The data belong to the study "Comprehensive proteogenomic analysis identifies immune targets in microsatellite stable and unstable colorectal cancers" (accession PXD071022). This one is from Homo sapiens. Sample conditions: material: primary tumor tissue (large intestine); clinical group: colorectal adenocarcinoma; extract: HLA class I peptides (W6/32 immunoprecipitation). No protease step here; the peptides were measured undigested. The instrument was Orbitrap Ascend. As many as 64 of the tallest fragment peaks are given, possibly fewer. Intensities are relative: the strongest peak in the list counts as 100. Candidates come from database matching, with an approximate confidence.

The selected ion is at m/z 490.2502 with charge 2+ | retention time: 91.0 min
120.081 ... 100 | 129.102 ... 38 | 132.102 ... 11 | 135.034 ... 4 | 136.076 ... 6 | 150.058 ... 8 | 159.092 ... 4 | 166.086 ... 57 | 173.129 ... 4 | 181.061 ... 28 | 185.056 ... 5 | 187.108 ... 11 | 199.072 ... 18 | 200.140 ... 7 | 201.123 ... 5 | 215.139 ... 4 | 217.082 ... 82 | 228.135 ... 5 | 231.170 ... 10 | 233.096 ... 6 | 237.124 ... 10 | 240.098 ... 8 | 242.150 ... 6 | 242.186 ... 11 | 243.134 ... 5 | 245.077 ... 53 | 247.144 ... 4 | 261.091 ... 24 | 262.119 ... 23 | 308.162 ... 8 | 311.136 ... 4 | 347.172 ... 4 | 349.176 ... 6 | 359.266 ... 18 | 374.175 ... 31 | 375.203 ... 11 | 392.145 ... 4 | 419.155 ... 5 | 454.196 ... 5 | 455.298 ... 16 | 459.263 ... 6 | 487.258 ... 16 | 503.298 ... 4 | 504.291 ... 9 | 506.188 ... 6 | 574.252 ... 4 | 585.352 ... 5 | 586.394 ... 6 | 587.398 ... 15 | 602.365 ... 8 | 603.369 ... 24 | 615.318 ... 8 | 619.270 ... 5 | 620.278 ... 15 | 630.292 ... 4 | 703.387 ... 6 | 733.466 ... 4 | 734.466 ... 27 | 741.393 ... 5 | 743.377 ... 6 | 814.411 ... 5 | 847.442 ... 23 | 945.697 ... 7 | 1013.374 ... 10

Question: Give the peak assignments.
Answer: {"166.086": "y1 +F", "237.124": "y2 +A", "261.091": "b2 +ME", "374.175": "b3 +I", "487.258": "b4 +I", "615.318": "b5 +Q", "743.377": "b6 +Q", "814.411": "b7 +A", "347.172": "y3-H2O", "233.096": "a2", "459.263": "a4", "120.081": "F immonium"}

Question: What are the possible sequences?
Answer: MEIIQQAF
Reliability: 0.99

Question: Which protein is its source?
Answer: Interferon-induced GTP-binding protein Mx2 (MX2, P20592), residues 524 to 531.